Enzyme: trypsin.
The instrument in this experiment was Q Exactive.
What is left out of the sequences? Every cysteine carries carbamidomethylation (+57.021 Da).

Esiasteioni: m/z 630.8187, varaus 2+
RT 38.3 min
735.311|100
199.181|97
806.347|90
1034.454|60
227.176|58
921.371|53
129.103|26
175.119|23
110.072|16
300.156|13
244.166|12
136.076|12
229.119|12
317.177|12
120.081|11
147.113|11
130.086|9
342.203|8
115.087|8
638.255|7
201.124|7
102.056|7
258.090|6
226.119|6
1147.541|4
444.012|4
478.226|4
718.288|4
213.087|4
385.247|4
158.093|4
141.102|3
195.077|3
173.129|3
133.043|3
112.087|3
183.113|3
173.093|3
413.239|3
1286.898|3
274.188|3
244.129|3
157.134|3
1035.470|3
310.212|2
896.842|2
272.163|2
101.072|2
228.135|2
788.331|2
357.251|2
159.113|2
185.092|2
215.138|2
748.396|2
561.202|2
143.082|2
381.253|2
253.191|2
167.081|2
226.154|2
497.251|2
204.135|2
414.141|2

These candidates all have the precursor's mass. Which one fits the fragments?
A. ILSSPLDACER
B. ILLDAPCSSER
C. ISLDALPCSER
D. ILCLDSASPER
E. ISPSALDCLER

Best fit: B

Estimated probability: 0.99
What each peak is:
- Imm-E, 102.056
- Imm-R-NH3, 112.087
- Imm-C(cam), 133.043
- y_1-NH3, 158.093
- y_1, 175.119
- a_2, 199.181
- internal LD-CO, 201.124
- b_2, 227.176
- internal LD, 229.119
- internal PC, 258.090
- internal LDA, 300.156
- internal LLD, 342.203
- internal LLDA, 413.239
- y_4, 478.226
- internal PCSSE, 561.202
- y_5, 638.255
- y_6-NH3, 718.288
- y_6, 735.311
- y_7-H2O, 788.331
- y_7, 806.347
- y_8, 921.371
- y_9, 1034.454
- y_10, 1147.541